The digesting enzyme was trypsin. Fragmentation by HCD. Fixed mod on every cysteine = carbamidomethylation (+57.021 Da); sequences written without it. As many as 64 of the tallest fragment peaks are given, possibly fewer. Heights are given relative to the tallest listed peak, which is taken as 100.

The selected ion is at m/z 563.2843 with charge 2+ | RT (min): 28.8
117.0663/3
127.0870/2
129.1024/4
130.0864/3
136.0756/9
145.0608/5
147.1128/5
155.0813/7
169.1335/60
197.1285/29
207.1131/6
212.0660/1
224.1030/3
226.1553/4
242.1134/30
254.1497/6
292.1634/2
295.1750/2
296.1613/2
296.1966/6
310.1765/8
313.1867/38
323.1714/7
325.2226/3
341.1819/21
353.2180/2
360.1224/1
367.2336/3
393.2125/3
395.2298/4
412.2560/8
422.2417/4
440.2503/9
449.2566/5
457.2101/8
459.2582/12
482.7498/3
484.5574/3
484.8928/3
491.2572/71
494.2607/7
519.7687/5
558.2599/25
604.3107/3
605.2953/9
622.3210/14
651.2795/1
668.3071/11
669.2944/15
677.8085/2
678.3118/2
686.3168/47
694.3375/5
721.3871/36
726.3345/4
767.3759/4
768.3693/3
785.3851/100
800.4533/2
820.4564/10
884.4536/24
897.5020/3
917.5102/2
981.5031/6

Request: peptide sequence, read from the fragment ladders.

A precursor at m/z 563.2843 with charge 2+ means a neutral mass of 1124.554 Da.

y series from the C-terminal end, starting value H2O + H+ (19.018):
y1 147.1128: +128.0950 = K
y2 310.1765: +163.0637 = Y
y3 457.2101: +147.0336 = M(+15.99)
y4 558.2599: +101.0498 = T
y5 686.3168: +128.0569 = Q
y6 785.3851: +99.0683 = V
y7 884.4536: +99.0685 = V
y8 981.5031: +97.0495 = P
Remainder from the last y ion to MH+: 144.06 = a gap consistent with G + S

b-ion series, N-terminus onward, starting at 1.007 (a proton):
b2 145.0608: +144.0535 = a gap consistent with G + S
b3 242.1134: +97.0526 = P
b4 341.1819: +99.0685 = V
b5 440.2503: +99.0684 = V

Combined: (144.0535 Da)PVVQTM[+15.9949]YK. These steps give only the mass of each gap.

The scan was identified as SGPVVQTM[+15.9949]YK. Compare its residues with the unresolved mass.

- SG: calculated 144.053, observed 144.0535
Whole peptide: calculated 1124.554 Da, measured 1124.554.

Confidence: 0.99
Peaks accounted for:
- 147.1128: y1+
- 310.1765: y2+
- 457.2101: y3+
- 558.2599: y4+
- 686.3168: y5+
- 785.3851: y6+
- 884.4536: y7+
- 981.5031: y8+
- 491.2572: y8++
- 519.7687: y9++
- 145.0608: b2+
- 242.1134: b3+
- 341.1819: b4+
- 440.2503: b5+
- 129.1024: y1-H2O+
- 130.0864: y1-NH3+
- 292.1634: y2-H2O+
- 393.2125: y3-CH4SO+
- 494.2607: y4-CH4SO+
- 622.3210: y5-CH4SO+
- 668.3071: y5-H2O+
- 669.2944: y5-NH3+
- 721.3871: y6-CH4SO+
- 767.3759: y6-H2O+
- 820.4564: y7-CH4SO+
- 917.5102: y8-CH4SO+
- 459.2582: y8-CH4SO++
- 224.1030: b3-H2O+
- 323.1714: b4-H2O+
- 422.2417: b5-H2O+
- 117.0663: a2+
- 313.1867: a4+
- 412.2560: a5+
- 127.0870: GP-CO internal
- 155.0813: GP internal
- 169.1335: PV-CO internal
- 197.1285: PV internal
- 254.1497: GPV internal
- 296.1966: PVV internal
- 353.2180: GPVV internal
- 136.0756: Imm-Y